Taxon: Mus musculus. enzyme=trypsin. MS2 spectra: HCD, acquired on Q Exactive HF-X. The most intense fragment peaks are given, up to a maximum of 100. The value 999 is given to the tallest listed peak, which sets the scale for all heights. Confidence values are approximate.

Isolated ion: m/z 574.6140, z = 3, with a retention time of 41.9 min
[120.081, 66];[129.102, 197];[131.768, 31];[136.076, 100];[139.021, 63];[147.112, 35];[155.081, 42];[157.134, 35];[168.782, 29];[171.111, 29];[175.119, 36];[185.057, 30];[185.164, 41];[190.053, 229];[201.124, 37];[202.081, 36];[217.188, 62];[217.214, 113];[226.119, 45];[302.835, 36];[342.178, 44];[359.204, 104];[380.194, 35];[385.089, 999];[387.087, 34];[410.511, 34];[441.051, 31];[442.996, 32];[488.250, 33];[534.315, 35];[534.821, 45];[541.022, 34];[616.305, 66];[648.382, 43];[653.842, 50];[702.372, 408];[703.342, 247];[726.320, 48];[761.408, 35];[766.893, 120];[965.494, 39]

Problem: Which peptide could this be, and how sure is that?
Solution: (ac)-M(ox)EPPRGPPVSGAEPSR - secure

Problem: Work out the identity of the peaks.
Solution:
y1: 175.12
b1: 190.05
y3-NH3: 342.18
y3: 359.20
y4: 488.25
y6: 616.31
y13++: 653.84
y14++: 702.37
y7: 703.34
b6: 726.32
y15++: 766.89

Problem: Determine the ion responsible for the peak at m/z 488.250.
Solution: mz=488.250; ion=y4; description=the last 4 residues (EPSR), charge 1+

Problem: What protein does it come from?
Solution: Serine/threonine-protein kinase A-Raf (Araf, P04627), residues 1 to 16.

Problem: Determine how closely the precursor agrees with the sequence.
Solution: The m/z should be 574.6140 in theory, so the error is -0.1 ppm.

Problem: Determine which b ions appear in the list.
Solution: b1 and b6.